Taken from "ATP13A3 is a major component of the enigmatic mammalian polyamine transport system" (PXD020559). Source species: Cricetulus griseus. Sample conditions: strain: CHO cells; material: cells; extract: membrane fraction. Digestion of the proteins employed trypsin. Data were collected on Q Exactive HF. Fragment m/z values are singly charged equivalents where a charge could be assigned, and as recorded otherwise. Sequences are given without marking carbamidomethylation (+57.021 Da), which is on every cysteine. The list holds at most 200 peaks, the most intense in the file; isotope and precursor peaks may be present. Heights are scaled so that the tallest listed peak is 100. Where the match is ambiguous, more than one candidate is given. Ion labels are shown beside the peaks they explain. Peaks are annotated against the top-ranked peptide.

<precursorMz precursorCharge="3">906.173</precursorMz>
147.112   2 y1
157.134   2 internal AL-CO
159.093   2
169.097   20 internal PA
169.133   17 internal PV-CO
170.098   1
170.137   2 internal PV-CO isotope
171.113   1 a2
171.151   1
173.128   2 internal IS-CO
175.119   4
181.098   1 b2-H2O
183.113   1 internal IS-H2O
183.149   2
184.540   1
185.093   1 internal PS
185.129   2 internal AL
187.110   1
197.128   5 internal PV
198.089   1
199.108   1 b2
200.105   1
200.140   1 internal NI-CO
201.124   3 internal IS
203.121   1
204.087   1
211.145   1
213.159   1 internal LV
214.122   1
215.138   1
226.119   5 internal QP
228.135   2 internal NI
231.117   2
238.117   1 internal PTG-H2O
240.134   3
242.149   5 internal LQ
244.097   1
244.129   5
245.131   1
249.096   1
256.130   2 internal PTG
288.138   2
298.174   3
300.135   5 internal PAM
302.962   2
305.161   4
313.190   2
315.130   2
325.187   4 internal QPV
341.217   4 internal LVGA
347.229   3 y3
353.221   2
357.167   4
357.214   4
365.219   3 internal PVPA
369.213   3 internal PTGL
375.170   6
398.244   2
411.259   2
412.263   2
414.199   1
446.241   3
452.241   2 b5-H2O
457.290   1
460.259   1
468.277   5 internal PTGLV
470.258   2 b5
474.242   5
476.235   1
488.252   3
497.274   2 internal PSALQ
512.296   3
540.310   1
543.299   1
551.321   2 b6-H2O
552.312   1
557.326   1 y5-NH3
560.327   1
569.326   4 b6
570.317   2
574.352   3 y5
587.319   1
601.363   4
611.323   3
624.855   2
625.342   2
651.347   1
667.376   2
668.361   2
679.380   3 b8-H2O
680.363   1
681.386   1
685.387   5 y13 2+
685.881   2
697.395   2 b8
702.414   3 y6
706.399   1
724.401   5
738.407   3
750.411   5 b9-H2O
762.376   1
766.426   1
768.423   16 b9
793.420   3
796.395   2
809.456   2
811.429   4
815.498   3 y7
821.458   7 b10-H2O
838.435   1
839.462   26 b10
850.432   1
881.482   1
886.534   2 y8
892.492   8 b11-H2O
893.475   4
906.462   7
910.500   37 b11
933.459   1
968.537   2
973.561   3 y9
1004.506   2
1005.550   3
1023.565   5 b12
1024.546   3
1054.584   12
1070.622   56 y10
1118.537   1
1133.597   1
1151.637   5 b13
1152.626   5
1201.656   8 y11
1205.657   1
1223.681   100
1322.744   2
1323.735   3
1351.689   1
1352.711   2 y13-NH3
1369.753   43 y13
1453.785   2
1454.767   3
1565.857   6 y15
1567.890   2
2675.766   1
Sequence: TPTGLVGAAAALQPVPAMPSALQNISLK (confidence 0.99)
Calculated mass: 2715.4993 Da; Intensity explained: 55%; Backbone bonds with an ion: 19 of 27; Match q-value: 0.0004; Order taken from the database: T1-P2, T3-L5, G7-A8, P14-V15, P16-A17, N24-I25, S26-L27